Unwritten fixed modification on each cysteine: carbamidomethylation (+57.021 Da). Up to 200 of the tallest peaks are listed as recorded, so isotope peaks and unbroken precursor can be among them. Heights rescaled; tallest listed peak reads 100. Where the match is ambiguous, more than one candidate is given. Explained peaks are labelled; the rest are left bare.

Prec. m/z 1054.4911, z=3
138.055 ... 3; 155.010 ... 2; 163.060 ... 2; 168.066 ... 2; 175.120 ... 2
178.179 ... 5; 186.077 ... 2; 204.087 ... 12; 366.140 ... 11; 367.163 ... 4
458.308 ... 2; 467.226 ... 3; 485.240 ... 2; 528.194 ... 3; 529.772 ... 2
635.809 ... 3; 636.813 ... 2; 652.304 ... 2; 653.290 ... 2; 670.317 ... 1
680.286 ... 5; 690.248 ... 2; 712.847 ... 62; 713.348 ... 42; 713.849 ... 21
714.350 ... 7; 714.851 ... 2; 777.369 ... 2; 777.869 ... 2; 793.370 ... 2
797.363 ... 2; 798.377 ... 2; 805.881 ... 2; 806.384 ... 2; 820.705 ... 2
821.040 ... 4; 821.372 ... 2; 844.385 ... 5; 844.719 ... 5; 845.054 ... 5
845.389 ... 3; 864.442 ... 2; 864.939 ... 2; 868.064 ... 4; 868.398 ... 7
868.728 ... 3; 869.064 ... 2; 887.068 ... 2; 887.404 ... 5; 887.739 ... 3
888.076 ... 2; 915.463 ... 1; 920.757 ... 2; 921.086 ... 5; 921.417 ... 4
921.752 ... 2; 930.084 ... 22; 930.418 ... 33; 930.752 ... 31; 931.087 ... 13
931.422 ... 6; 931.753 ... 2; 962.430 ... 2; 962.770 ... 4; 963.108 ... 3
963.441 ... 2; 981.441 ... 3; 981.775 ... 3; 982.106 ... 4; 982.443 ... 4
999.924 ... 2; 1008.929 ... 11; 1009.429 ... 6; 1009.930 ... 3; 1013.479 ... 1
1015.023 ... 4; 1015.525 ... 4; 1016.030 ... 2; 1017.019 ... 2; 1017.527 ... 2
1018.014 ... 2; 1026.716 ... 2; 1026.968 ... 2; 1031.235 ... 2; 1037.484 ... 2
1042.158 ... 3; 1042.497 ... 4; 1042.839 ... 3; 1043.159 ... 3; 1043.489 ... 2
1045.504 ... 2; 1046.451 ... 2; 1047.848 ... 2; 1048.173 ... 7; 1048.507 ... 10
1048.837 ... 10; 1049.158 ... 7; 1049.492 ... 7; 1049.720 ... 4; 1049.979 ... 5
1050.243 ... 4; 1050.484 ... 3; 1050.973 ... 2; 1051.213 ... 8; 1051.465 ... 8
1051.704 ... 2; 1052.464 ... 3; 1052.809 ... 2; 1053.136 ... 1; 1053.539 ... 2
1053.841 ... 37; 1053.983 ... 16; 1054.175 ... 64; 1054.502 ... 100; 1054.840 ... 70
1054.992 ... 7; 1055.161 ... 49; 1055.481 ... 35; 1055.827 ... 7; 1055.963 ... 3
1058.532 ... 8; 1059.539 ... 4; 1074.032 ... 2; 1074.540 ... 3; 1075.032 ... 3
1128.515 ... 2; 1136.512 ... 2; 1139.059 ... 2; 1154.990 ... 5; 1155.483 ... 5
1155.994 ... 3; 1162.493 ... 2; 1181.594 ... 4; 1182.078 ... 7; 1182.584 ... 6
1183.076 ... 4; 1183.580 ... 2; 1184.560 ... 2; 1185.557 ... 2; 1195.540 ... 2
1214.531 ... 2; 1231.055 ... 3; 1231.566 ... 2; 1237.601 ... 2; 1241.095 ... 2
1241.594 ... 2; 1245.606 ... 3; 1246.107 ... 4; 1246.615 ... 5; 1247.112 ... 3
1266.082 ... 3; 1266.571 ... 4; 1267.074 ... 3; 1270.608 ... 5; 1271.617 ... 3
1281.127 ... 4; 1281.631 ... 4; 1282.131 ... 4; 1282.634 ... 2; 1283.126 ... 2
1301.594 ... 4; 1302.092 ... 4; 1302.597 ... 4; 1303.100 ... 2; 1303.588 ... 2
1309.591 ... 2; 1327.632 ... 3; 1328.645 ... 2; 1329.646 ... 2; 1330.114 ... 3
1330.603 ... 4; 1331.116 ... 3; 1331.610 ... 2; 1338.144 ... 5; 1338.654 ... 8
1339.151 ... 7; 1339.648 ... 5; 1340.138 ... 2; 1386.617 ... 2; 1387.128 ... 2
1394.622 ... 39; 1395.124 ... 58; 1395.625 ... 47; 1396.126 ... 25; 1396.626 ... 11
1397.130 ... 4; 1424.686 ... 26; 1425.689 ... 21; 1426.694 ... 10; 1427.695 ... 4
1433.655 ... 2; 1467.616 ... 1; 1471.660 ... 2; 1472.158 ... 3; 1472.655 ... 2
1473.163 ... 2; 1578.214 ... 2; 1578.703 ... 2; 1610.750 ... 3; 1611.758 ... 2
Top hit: no peptide assigned

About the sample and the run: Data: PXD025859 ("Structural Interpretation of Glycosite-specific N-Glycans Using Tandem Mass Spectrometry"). Recorded for this sample: organism: Mus musculus; material: brain; treatment: hexosaminidase. Peptides were produced with trypsin as the protease. Run on Orbitrap Fusion Lumos, fragmented with HCD.